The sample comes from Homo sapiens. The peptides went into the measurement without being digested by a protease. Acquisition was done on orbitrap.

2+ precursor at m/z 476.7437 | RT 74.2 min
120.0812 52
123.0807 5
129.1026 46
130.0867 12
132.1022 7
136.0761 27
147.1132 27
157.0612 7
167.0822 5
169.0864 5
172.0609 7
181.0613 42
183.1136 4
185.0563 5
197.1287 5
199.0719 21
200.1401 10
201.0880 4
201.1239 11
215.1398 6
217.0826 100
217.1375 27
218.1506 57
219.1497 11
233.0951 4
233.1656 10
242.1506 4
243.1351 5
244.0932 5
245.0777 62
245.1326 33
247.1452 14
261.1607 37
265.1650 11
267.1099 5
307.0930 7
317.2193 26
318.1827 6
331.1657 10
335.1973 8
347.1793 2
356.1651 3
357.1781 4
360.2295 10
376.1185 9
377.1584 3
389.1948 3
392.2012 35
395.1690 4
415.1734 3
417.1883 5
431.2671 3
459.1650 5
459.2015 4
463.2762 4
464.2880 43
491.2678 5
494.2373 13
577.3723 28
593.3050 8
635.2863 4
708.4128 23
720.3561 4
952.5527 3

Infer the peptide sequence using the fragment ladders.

For the precursor at m/z 476.7437 in charge state 2+, the neutral mass is 951.473 Da.

y ladder from the C-terminus, baseline water + proton = 19.018:
y1 147.1132: +128.0954 = K
y2 218.1506: +71.0374 = A
y3 317.2193: +99.0687 = V
y4 464.2880: +147.0687 = F
y5 577.3723: +113.0843 = L/I
y6 708.4128: +131.0405 = M
Between the last y ion and the whole peptide (MH+): 244.07 = a mass that would fit D + E

For the b series, read from the N-terminus and start from a proton (1.007):
b2 245.0777: +244.0704 = a mass that would fit D + E, or M(+15.99) + P
b3 376.1185: +131.0408 = M

From these steps alone: <244.0704>MLFVAK. I and L are not distinguished.

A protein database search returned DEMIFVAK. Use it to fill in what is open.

DE accounts for the 244.0704 gap (calc. 244.070).
Its calculated mass is 951.474 Da, and the precursor gives 951.473.

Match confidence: confident
Interpreted peaks: 147.1132 = y1, 218.1506 = y2, 317.2193 = y3, 464.2880 = y4, 577.3723 = y5, 708.4128 = y6, 245.0777 = b2, 376.1185 = b3, 129.1026 = y1-H2O, 130.0867 = y1-NH3, 200.1401 = y2-H2O, 201.1239 = y2-NH3, 217.0826 = a2, 217.1375 = internal-MI-CO, 219.1497 = internal-FV-CO, 233.1656 = internal-IF-CO, 245.1326 = internal-MI, 247.1452 = internal-FV, 261.1607 = internal-IF, 318.1827 = internal-FVA, 360.2295 = internal-IFV, 392.2012 = internal-MIF, 431.2671 = internal-IFVA, 491.2678 = internal-MIFV, 120.0812 = imm F